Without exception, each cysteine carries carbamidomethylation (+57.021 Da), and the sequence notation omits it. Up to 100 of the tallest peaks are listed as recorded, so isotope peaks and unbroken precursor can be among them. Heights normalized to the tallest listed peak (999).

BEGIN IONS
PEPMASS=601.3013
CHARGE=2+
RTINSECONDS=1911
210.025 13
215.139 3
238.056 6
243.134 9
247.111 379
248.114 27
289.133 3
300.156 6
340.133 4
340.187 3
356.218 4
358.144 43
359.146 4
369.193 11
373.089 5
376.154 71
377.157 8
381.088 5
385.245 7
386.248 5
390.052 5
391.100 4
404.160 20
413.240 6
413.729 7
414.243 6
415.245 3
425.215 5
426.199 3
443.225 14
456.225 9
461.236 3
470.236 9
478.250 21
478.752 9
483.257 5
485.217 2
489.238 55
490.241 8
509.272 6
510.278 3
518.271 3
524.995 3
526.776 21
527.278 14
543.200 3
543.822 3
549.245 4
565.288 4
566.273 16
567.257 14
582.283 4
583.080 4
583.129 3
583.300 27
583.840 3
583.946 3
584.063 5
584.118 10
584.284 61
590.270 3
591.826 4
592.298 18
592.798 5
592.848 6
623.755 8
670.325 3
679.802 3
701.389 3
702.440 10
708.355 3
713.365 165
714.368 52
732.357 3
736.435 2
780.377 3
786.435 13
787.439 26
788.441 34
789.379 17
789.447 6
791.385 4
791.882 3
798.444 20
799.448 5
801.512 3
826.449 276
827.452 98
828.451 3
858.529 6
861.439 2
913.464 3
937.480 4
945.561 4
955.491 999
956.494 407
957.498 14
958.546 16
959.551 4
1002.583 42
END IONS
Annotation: 247.111 = y2; 376.154 = y3; 489.238 = y4; 701.389 = y6; 798.444 = y7; 913.464 = y8; 289.133 = b2; 404.160 = b3; 713.365 = b6; 826.449 = b7; 413.729 = b7^2; 955.491 = b8; 478.250 = b8^2; 526.776 = b9^2; 358.144 = y3-H2O; 937.480 = b8-H2O; 592.298 = prec-H2O^2; 215.139 = int. LE-CO; 243.134 = int. LE; 340.187 = int. LEP; 356.218 = int. ILE; 248.114 = y2 M+1; 359.146 = y3-H2O M+1; 377.157 = y3 M+1; 478.752 = b8^2 M+1; 490.241 = y4 M+1; 527.278 = b9^2 M+1; 592.798 = prec-H2O^2 M+1; 714.368 = b6 M+1; 799.448 = y7 M+1; 827.452 = b7 M+1; 828.451 = b7 M+2; 956.494 = b8 M+1; 957.498 = b8 M+2
Peptide candidates:
1. KCDPVILEPM 99%
Chemical formula: C52H88N12O16S2
Calculated mass: 1200.5883 Da
Residues whose order the peaks leave open: K1-C2, V5-I6

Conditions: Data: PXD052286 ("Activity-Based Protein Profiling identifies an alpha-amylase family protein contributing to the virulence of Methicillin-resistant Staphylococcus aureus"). Taxon: Staphylococcus aureus. Sample conditions: strain: USA300 JE2; material: cells; medium: tryptic soy agar with 100 mM MgCl2; time: 24 h growth; extract: streptavidin enrichment of probe-labelled proteins. Digestion: trypsin. Mass spectrometer LTQ Orbitrap, fragmentation CID.